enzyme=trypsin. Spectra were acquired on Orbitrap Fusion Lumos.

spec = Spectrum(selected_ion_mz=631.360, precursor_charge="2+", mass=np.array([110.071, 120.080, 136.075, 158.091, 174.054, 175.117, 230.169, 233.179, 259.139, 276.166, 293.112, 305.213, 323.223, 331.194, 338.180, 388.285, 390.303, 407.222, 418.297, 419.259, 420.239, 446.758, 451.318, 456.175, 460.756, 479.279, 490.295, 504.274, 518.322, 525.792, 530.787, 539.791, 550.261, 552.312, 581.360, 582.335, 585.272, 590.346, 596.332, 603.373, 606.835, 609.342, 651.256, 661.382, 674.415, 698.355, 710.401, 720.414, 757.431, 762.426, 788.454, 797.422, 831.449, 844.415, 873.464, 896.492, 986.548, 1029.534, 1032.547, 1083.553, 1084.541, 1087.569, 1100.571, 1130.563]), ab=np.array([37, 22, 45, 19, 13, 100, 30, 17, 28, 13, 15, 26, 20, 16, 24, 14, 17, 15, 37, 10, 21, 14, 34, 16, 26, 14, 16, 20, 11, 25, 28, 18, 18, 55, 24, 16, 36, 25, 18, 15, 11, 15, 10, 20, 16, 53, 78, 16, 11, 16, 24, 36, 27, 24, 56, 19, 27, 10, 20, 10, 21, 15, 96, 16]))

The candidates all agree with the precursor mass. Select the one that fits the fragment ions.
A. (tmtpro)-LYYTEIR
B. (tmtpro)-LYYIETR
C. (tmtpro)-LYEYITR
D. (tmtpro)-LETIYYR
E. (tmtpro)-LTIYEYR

C
Ion types: b and y; matched: 4 for A, 6 for B, 9 for C, 4 for D and 4 for E.

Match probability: 99%
Annotation: y1 = 175.117 | y2 = 276.166 | y4 = 552.312 | y6 = 844.415 | b1 = 418.297 | b2 = 581.360 | b3 = 710.401 | b4 = 873.464 | b5 = 986.548 | y1-NH3 = 158.091 | y2-NH3 = 259.139 | a1 = 390.303 | int YEY = 456.175 | Imm-Y = 136.075 | whole tag = 305.213